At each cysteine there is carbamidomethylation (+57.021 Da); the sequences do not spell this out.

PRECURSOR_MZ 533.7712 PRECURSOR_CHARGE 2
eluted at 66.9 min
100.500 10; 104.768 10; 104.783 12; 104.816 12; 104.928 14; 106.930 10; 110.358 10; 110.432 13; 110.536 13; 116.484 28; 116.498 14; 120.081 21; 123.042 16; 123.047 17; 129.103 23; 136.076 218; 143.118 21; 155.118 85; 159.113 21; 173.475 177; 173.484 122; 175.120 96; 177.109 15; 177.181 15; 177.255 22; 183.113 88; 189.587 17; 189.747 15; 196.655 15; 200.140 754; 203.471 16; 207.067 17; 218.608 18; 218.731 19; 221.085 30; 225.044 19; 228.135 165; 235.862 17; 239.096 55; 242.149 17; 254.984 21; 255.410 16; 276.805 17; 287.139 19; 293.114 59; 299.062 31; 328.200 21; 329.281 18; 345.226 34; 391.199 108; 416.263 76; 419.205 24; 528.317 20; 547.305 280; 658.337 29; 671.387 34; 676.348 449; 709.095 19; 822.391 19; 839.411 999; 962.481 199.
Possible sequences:
* NLYEMAGLR - confident
Formula: C46H75N13O14S; Monoisotopic mass: 1065.5277 Da; Mass error: +0.1 ppm; Matched intensity: 70%; Backbone bonds with an ion: 6 of 8; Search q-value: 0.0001
Identified fragments:
y1: 175.120
y3: 345.226
y4: 416.263
y5: 547.305
y6: 676.348
y7: 839.411
b2: 228.135
b3: 391.199
y3-NH3: 328.200
y6-H2O: 658.337
y7-NH3: 822.391
a2: 200.140
internal AGL: 242.149
internal YE: 293.114
Imm-Y: 136.076

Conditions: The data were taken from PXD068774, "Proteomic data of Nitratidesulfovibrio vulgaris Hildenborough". Sample organism: Nitratidesulfovibrio vulgaris str. Hildenborough. Conditions of this sample: strain: Hildenborough DSM 644; material: whole cell pellet; treatment: no sulfamethoxazole; dose: 0 µM; medium: hydrogen, acetate, sulfate; time: day 31, late stationary phase; extract: tryptic digest of crude extract. Peptides were produced with trypsin as the protease. Instrument and fragmentation method: Orbitrap Fusion, HCD.